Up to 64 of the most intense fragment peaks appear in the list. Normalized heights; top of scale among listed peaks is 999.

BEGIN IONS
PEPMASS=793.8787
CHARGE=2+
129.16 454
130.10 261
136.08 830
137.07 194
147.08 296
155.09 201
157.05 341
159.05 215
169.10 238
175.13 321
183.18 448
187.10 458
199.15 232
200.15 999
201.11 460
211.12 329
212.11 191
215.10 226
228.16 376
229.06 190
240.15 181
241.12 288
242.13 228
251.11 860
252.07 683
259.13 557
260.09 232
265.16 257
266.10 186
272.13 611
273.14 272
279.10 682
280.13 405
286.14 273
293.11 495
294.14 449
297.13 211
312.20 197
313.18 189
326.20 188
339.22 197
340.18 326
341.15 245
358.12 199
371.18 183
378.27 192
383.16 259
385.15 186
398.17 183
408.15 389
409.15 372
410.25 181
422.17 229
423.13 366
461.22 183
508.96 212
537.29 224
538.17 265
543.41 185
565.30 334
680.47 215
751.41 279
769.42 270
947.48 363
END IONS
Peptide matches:
#1 NITGSS(+79.97)PVADFSAIK: 65%
#2 NIT(+79.97)GSSPVADFSAIK: 15%
#3 NITGS(+79.97)SPVADFSAIK: 10%
Observed mass: 1585.743 Da
Identified fragments under the best match: 200.15: a2; 129.16: y1-H2O; 228.16: b2; 947.48: y9; 565.30: y5; 211.12: b2-NH3; 147.08: y1; 751.41: y7; 680.47: y6 or y13++; 508.96: y10-H3PO4++; 358.12: a4; 312.20: b3-NH3

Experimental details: Sampled organism(s): Mus musculus. MS used: Orbitrap Fusion Lumos. Low-resolution MS/MS; allow 0.5 m/z on fragment masses.